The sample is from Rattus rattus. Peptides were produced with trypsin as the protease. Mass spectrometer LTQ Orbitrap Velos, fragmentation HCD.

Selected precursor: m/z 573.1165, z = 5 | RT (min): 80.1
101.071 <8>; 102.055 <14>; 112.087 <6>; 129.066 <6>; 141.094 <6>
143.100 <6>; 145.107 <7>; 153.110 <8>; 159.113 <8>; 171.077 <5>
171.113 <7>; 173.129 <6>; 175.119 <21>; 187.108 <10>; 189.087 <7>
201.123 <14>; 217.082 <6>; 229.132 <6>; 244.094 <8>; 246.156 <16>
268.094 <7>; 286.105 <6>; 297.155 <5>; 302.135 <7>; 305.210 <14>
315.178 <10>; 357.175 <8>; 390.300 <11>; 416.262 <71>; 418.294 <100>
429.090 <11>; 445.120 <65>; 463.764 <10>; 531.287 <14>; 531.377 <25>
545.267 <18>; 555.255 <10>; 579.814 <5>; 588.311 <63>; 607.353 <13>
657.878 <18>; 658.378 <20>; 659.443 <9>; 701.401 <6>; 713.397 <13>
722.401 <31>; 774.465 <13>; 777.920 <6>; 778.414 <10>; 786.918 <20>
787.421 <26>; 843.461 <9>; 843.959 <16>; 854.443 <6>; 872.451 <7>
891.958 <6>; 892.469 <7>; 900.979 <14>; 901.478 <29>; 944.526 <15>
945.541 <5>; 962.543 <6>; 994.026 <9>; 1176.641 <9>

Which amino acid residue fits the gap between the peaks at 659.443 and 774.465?
The spacing of 115.022 matches aspartate (D), whose residue mass is 115.027.

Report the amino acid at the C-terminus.
Arginine [R].

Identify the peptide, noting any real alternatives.
(+304.21)-ILGADTSVDLEETGRVLSIGDGIAR (0.99)

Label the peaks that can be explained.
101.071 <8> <int GA-CO>; 102.055 <14> <E immonium>; 112.087 <6> <R-NH3 immonium>; 129.066 <6> <int GA>; 141.094 <6> <?>
143.100 <6> <?>; 145.107 <7> <?>; 153.110 <8> <?>; 159.113 <8> <int SV-CO>; 171.077 <5> <int TS-H2O>
171.113 <7> <int LG>; 173.129 <6> <int LS-CO>; 175.119 <21> <y1>; 187.108 <10> <int SV>; 189.087 <7> <int TS>
201.123 <14> <int LS>; 217.082 <6> <int DT>; 229.132 <6> <y2-NH3>; 244.094 <8> <int GAD>; 246.156 <16> <y2>
268.094 <7> <?>; 286.105 <6> <?>; 297.155 <5> <?>; 302.135 <7> <int SVD>; 305.210 <14> <intact tag>
315.178 <10> <int TGR>; 357.175 <8> <int LGAD>; 390.300 <11> <a1>; 416.262 <71> <y4>; 418.294 <100> <b1>
429.090 <11> <?>; 445.120 <65> <?>; 463.764 <10> <?>; 531.287 <14> <y5>; 531.377 <25> <b2>
545.267 <18> <?>; 555.255 <10> <?>; 579.814 <5> <?>; 588.311 <63> <y6>; 607.353 <13> <y12(2+)>
657.878 <18> <y13(2+)>; 658.378 <20> <y13(2+)+i>; 659.443 <9> <b4>; 701.401 <6> <y7>; 713.397 <13> <y14-H2O(2+)>
722.401 <31> <y14(2+)>; 774.465 <13> <b5>; 777.920 <6> <y15-H2O(2+)>; 778.414 <10> <y15-NH3(2+)>; 786.918 <20> <y15(2+)>
787.421 <26> <y15(2+)+i>; 843.461 <9> <y16(2+)>; 843.959 <16> <y16(2+)+i>; 854.443 <6> <?>; 872.451 <7> <?>
891.958 <6> <y17-H2O(2+)>; 892.469 <7> <y17-NH3(2+)>; 900.979 <14> <y17(2+)>; 901.478 <29> <y17(2+)+i>; 944.526 <15> <b7-H2O>
945.541 <5> <b7-H2O+i>; 962.543 <6> <b7>; 994.026 <9> <y19(2+)>; 1176.641 <9> <b9>